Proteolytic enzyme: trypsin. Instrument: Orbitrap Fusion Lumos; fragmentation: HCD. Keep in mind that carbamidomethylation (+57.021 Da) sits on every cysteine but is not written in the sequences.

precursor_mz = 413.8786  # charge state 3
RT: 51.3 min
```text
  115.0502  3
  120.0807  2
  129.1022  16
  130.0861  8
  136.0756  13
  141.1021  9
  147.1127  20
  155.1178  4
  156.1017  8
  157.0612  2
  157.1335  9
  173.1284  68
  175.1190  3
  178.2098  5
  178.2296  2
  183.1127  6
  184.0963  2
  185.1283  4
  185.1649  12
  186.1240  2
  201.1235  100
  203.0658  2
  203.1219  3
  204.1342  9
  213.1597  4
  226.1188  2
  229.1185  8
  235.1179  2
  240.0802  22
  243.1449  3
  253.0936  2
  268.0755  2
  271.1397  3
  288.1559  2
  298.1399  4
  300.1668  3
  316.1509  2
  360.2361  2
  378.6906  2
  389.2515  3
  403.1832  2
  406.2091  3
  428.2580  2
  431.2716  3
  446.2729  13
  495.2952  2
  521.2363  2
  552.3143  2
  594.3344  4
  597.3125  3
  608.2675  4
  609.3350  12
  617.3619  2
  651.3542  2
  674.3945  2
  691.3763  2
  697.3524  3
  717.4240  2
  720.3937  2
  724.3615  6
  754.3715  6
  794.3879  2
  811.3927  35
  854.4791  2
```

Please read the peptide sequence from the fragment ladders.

From precursor m/z 413.8786 and charge 3+, the neutral mass comes to 1238.614 Da.

y ladder from the C-terminus, baseline water + proton = 19.018:
y1 147.1127: +128.0949 = K
y2 204.1342: +57.0215 = G
y 446.2729: +242.1387 = perhaps E + L/I, or K + N (order unknown)
y 609.3350: +163.0621 = Y
y 724.3615: +115.0265 = D
y 811.3927: +87.0312 = S
Whole peptide (MH+) minus the last y ion: 428.23 = a gap (residues unknown)

Take a proton (1.007) as the start and read the b series from the N-terminus:
b2 229.1185: +228.1112 = perhaps D + L/I, or E + V, or M + P (order unknown)
b3 316.1509: +87.0324 = S

From b 316.1509, y 811.3927 and the neutral mass: 113.08 = L/I

The steps fix [gap 228.1112]SLSDY[gap 242.1387]GK, where a mass stands for residues that they leave open. I and L are not distinguished.

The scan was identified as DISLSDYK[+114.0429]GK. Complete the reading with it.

The gap of 228.1112 is DI, calculated 228.111.
The gap of 242.1387 is K[+114.0429], calculated 242.138.
Peptide mass: 1238.614 Da (calculated).

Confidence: 0.99
Peak labels: 129.1022 y1-H2O, 130.0861 y1-NH3, 136.0756 imm(Y), 147.1127 y1, 186.1240 y2-H2O, 201.1235 a2, 203.0658 internal SD, 204.1342 y2, 229.1185 b2, 288.1559 a3, 298.1399 b3-H2O, 300.1668 internal K[+114.0429]G, 316.1509 b3, 403.1832 internal SLSD, 406.2091 internal YK[+114.0429], 428.2580 y3-H2O, 446.2729 y3, 521.2363 internal DYK[+114.0429], 608.2675 internal SDYK[+114.0429], 609.3350 y4, 724.3615 y5, 811.3927 y6